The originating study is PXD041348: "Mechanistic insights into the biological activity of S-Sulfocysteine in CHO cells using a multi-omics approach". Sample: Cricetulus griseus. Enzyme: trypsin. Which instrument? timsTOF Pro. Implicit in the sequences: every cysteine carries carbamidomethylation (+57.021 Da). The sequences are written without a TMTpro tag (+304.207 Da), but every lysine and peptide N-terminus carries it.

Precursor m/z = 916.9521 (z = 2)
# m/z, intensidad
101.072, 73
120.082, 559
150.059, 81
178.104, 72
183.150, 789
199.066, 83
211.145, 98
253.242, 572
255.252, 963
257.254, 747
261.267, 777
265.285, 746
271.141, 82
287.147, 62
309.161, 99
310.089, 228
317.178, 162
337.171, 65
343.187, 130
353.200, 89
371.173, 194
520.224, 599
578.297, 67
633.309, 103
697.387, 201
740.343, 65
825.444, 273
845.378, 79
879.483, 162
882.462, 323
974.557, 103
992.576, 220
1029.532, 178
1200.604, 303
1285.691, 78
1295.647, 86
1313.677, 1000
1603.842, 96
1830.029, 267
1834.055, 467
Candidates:
1. YTQQGFGNLPICM | very strong, 99%
Modified residues: only the fixed ones | Molecular formula: C75[13C]7H126N18[15N]2O23S2 | Calculated monoisotopic mass: 1831.8922 Da | Error: -1.4 ppm | Backbone bonds with an ion: 8 of 12 | Protein match: Monofunctional C1-tetrahydrofolate synthase, mitochondrial (Mthfd1l, G3GU10) | Taxon: Cricetulus griseus | Termini: one end was not made by the enzyme
Ion assignments:
| m/z | ion |
|---|---|
| 150.059 | y1 |
| 310.089 | y2 |
| 520.224 | y4 |
| 633.309 | y5 |
| 697.387 | b3 |
| 825.444 | b4 |
| 882.462 | b5 |
| 1029.532 | b6 |
| 1200.604 | b8 |
| 1313.677 | b9 |
| 1285.691 | a9 |
| 371.173 | internal PIC |
| 101.072 | imm Q |
| 120.082 | imm F |